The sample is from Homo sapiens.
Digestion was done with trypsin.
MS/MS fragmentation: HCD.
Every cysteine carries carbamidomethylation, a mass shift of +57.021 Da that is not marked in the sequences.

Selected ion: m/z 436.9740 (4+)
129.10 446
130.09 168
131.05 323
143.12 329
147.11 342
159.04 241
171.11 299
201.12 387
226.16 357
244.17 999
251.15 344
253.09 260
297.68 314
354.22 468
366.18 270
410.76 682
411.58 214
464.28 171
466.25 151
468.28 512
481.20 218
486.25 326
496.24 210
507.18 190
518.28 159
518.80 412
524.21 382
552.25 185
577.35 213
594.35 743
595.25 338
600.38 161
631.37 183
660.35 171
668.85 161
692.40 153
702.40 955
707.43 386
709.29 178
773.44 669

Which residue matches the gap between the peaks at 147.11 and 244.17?
The observed gap, 97.06, agrees with the residue mass of proline (P), 97.05.

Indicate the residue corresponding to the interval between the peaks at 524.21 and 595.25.
A residue mass of 71.04, that of alanine (A), matches the observed gap of 71.04.

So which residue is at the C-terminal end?
K (lysine).

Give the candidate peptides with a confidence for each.
[Carbamyl]-DLHDANTDLIGRHPK
Conf.: almost certain, 99%

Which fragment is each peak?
[(129.10, "y1-H2O"), (130.09, "y1-NH3"), (131.05, "a1"), (143.12, "int IG-CO"), (147.11, "y1"), (159.04, "b1"), (171.11, "int IG"), (226.16, "y2-H2O"), (244.17, "y2"), (251.15, "int LH"), (253.09, "int HD"), (297.68, "y5²⁺"), (354.22, "y6²⁺"), (366.18, "int LHD"), (410.76, "y7²⁺"), (464.28, "int IGRH"), (468.28, "y8²⁺"), (518.80, "y9²⁺"), (524.21, "b4"), (594.35, "y5"), (595.25, "b5"), (660.35, "y12-NH3²⁺"), (668.85, "y12²⁺"), (707.43, "y6"), (709.29, "b6")]

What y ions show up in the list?
y1, y2, y5, y6, y7, y8, y9 and y12.

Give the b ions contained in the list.
b1, b4, b5 and b6.

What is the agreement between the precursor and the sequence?
Since the calculated m/z is 436.9736, the error works out to +0.9 ppm.